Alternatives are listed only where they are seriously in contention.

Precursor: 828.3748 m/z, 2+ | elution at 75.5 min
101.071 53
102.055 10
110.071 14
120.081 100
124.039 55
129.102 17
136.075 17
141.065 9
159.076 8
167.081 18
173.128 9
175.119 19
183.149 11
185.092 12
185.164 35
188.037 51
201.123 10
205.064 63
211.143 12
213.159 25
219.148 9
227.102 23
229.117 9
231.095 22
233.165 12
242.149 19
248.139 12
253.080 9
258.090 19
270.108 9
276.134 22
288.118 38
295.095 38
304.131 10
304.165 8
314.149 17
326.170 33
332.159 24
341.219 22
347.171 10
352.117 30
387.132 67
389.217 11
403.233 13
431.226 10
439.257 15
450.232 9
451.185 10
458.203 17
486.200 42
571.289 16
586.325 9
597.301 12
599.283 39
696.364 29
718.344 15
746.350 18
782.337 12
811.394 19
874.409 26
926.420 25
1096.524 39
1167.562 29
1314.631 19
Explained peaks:
120.081,immonium F
387.132,b3
101.071,immonium Q
486.200,b4
599.283,b5
288.118,y3-CH4SO
295.095,y2
326.170,internal PEV
352.117,y3
874.409,b7
332.159,internal PSF
231.095,y2-CH4SO
258.090,b2
746.350,b6
314.149,internal PSF-H2O
458.203,a4
571.289,a5
439.257,internal PEVL
782.337,y7
389.217,internal LFQ
102.055,immonium E
451.185,y4
431.226,internal PSFV
304.131,internal VGM[+15.9949]
586.325,internal PEVLF
304.165,internal FVG
Match: C[+57.0215]PEVLFQPSFVGM[+15.9949]E (prob. 99%)
Modifications: carbamidomethylation on C1 and oxidation on M13
Chemical formula: C74H110N16O23S2
Calculated mass: 1654.7371 Da
Precursor error: -1.2 ppm
Intensity explained: 48%
Cleavages seen: 9 of 13
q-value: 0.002
Observed mass: 1654.735 Da
Cleavage: one end was not made by the enzyme
Order not shown by the fragments: C1-P2, P8-F10, M13-E14

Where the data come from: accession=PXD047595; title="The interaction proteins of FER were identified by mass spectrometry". Sample from Arabidopsis thaliana. Conditions of this sample: genotype: FER-GFP transgenic; treatment: FER-GFP pull-down. Protein digestion was performed with trypsin. Mass spectrometer Q Exactive Plus, fragmentation HCD.